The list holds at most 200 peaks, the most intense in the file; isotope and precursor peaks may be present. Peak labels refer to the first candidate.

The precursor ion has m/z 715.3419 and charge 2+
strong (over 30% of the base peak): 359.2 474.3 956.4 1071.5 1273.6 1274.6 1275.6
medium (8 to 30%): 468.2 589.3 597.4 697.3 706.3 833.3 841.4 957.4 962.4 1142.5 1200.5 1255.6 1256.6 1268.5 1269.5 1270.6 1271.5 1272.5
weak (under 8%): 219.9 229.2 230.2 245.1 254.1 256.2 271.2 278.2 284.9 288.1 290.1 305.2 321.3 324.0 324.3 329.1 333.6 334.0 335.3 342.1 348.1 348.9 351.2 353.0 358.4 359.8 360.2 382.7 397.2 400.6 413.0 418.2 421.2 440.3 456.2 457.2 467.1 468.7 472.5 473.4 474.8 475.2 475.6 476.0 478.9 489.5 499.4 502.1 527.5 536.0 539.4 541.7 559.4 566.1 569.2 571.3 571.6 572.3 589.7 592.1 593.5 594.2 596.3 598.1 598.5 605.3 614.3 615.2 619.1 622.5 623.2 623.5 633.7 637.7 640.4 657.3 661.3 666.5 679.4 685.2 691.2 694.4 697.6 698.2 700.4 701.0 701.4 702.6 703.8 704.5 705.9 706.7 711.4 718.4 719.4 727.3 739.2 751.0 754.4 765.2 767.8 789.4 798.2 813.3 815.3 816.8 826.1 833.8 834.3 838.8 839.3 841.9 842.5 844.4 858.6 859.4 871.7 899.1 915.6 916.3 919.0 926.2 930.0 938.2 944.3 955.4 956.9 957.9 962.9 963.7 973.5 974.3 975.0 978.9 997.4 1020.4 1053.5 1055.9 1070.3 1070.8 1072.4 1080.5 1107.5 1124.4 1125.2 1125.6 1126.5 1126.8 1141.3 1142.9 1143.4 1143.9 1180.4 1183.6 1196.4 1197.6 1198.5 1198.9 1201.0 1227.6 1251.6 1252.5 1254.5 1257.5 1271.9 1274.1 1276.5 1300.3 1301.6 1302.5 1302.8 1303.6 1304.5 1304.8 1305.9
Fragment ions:
| m/z | ion |
|---|---|
| 1071.5 | b6 |
| 474.3 | y4 |
| 956.4 | b5 |
| 359.2 | y3 |
| 1255.6 | b8 |
| 1142.5 | b7 |
| 597.4 | b2 |
| 841.4 | b4 |
| 706.3 | parent-H2O++ |
| 468.2 | b1 |
| 589.3 | y5 |
| 833.3 | y7 |
| 962.4 | y8 |
| 1256.6 | b8 isotope |
| 1072.4 | b6 isotope |
| 440.3 | a1 |
| 271.2 | y2-NH3 |
| 694.4 | b3-H2O |
| 457.2 | y4-NH3 |
| 718.4 | y6 |
| 456.2 | y4-H2O |
| 342.1 | y3-NH3 |
| 1227.6 | a8 |
| 288.1 | y2 |
| 944.3 | y8-H2O |
| 719.4 | y6 isotope |
Call: (tmtpro)-YEDEDDALR (confidence 99%)
Modifications: a TMTpro tag on the N-terminus; Formula: C54[13C]7H93N13[15N]2O24; Explained intensity: 48%; Precursor neutral mass: 1428.669 Da

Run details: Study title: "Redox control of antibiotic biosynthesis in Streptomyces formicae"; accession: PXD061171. The sample originates from Streptomyces formicae. Sample details: material: whole-cell biomass; medium: SFM agar; time: 5 days growth. The proteins had been digested by trypsin. The peptide ions were fragmented by CID; the mass spectrometer was Orbitrap Eclipse. Fragment masses are of low resolution, good to about 0.5 m/z.